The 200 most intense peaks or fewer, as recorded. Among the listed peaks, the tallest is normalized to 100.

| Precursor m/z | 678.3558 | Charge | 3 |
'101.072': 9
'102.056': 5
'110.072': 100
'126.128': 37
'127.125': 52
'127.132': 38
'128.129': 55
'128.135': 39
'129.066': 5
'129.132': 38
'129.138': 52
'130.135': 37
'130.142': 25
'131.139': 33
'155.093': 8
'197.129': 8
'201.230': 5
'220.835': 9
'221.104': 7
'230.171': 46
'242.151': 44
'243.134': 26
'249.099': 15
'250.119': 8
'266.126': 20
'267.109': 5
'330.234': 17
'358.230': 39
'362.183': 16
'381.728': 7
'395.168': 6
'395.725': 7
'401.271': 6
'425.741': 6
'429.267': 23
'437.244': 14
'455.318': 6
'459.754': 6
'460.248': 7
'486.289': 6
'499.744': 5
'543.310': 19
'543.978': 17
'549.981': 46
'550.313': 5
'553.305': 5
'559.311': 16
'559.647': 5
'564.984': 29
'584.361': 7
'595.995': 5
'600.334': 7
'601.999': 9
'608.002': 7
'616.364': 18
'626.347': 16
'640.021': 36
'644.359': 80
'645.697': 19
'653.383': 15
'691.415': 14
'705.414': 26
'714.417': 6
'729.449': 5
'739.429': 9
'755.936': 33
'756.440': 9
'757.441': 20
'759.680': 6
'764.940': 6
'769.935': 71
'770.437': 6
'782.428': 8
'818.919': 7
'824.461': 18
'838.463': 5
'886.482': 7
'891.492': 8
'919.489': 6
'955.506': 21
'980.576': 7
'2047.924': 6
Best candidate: (tmt)-QAGGTIES(ph)PK(tmt)EHQL
Probability correct: 0.99
Formula: C79[13C]8H144N21[15N]2O30P | Calculated mass: 2032.0396 Da | Precursor error: +2.9 ppm | Share of listed intensity explained: 72% | Backbone bonds with an ion: 9 of 13 | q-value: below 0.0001 | Source protein: Protocadherin 9 (Pcdh9, F8VPK8) | Species: Mus musculus | Measured neutral mass: 2032.046 Da
Annotated peaks:
- y_6, 980.576
- b_1, 358.230
- b_2, 429.267
- b_3, 486.289
- b_4, 543.310
- b_5, 644.359
- b_6, 757.441
- b_7, 886.482
- b_11(2+), 818.919
- y_2-H2O, 242.151
- y_2-NH3, 243.134
- b_5-H2O, 626.347
- b_6-H2O, 739.429
- b_8-H3PO4, 955.506
- b_10-H3PO4(2+), 705.414
- b_11-H3PO4(2+), 769.935
- b_12-H3PO4(2+), 838.463
- a_1, 330.234
- a_2, 401.271
- a_5, 616.364
- a_6, 729.449
- parent-H3PO4(3+), 645.697
- internal-AG, 129.066
- internal-EH-H2O, 249.099
- internal-HQ, 266.126
- internal-EH, 267.109
- internal-EHQ, 395.168
- internal-PK(tmt), 455.318
- internal-PK(tmt)E, 584.361
- imm. Q, 101.072
- imm. E, 102.056
- imm. H, 110.072
- intact tag, 230.171
- tag reporter, 126.128
- tag reporter, 127.125
- tag reporter, 127.132
- tag reporter, 128.129
- tag reporter, 128.135
- tag reporter, 129.132
- tag reporter, 129.138
- tag reporter, 130.135
- tag reporter, 130.142
- tag reporter, 131.139
- b_11-H3PO4(2+) M+1, 770.437

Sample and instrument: The material is from Mus musculus. The sample: method: TMT labelled, phosphopeptide enrichment, LC-MS/MS. Proteins were digested with trypsin. The technique used to fragment the peptides was HCD.